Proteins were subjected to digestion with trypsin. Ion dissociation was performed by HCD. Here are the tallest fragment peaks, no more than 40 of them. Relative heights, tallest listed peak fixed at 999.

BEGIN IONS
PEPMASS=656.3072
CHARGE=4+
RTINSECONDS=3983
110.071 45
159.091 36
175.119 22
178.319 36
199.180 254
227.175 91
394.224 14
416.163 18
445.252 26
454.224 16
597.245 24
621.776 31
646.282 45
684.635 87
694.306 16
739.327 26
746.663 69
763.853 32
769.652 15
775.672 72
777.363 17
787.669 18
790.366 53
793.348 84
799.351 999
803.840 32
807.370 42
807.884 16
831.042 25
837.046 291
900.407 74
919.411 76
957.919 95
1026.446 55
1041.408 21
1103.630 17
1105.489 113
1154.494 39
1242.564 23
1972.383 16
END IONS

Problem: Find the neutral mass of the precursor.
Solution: 2621.200 Da. Working: subtract the proton mass 1.00728 from the m/z, then multiply by 4.

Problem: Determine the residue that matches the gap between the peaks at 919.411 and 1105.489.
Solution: The match is tryptophan (W): gap 186.078, residue mass 186.079.

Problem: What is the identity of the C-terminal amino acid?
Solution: Residue: arginine (R).

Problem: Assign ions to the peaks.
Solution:
110.071  imm. H
159.091  imm. W
175.119  y1+
199.180  a2+
227.175  b2+
445.252  y4+
621.776  y10++
684.635  y17+++
746.663  y18+++
763.853  y13++
775.672  y19+++
790.366  y7+
799.351  y20+++
807.370  y14++
837.046  y21+++
900.407  y15++
919.411  y8+
957.919  y16++
1026.446  y17++
1105.489  y9+
1154.494  y19-NH3++

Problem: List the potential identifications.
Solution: IIASWHDWSGNLHWESEEAAQR
ID confidence: very strong, 99%

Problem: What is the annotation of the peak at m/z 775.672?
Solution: The peak at m/z 775.672 belongs to y19+++, i.e. the last 19 residues (SWHDWSGNLHWESEEAAQR), charge 3+.

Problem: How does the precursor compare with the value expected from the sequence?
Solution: From the calculated m/z, 656.3085, an error of -1.9 ppm follows.

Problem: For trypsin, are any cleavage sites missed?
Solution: No missed sites.